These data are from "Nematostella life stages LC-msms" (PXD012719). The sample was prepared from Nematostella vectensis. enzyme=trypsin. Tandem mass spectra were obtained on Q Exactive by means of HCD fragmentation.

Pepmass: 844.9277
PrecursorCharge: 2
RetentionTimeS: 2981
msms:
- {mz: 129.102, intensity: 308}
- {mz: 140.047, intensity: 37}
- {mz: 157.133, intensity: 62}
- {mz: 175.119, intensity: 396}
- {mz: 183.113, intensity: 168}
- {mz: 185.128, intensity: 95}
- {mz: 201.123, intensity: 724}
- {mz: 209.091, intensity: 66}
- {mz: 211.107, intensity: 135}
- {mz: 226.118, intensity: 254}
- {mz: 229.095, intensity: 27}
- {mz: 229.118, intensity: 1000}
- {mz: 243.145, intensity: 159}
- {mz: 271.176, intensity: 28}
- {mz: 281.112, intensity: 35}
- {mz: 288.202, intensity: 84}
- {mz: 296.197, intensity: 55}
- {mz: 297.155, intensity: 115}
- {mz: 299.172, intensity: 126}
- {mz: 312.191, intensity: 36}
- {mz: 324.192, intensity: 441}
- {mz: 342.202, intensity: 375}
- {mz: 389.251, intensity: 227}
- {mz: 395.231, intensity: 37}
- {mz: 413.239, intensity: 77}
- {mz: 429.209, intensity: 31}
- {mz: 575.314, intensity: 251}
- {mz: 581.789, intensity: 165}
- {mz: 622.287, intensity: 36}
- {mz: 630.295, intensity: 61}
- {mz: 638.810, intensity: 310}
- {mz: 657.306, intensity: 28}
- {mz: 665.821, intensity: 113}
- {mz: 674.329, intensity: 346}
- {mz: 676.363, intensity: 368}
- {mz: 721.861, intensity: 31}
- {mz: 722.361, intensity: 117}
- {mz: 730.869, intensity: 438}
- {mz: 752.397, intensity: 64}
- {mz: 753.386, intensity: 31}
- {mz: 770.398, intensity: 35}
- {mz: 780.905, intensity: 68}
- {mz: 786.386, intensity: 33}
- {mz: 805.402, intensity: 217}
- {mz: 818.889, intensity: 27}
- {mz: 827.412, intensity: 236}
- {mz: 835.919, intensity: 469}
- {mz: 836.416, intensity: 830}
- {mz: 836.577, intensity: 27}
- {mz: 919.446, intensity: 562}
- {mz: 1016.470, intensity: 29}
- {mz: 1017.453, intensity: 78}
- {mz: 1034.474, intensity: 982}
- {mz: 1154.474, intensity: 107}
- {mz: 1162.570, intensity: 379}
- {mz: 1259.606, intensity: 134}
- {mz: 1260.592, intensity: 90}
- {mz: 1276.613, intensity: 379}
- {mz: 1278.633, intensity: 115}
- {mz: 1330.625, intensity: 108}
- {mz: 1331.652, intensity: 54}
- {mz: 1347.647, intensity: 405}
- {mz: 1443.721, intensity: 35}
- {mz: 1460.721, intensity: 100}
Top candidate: EVLANKDNETGETIR
Reliability: 0.99
Formula: C69H117N21O28 | Calculated monoisotopic mass: 1687.8377 Da | Precursor mass error: +1.9 ppm | Cleavages seen: 12 of 14 | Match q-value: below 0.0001 | Protein match: Stress-70 protein, mitochondrial (NEMVEDRAFT_v1g86017, A7RLN7) | Observed mass: 1687.841 Da
Matched peaks: 157.133 int(LA-CO) | 175.119 y1+ | 185.128 int(LA) | 201.123 a2+ | 211.107 b2-H2O+ | 229.118 b2+ | 243.145 int(NK) | 271.176 y2-NH3+ | 288.202 y2+ | 299.172 int(LAN) | 324.192 b3-H2O+ | 342.202 b3+ | 389.251 y3+ | 395.231 b4-H2O+ | 413.239 b4+ | 429.209 int(ANKD) | 575.314 y5+ | 581.789 y10++ | 630.295 y11-NH3++ | 638.810 y11++ | 665.821 y12-NH3++ | 674.329 y12++ | 676.363 y6+ | 721.861 y13-H2O++ | 722.361 y13-NH3++ | 730.869 y13++ | 752.397 b7-H2O+ | 770.398 b7+ | 805.402 y7+ | 835.919 precursor-H2O++ | 836.416 precursor-NH3++ | 919.446 y8+ | 1016.470 y9-H2O+ | 1017.453 y9-NH3+ | 1034.474 y9+ | 1162.570 y10+ | 1276.613 y11+ | 1330.625 y12-NH3+ | 1347.647 y12+ | 1460.721 y13+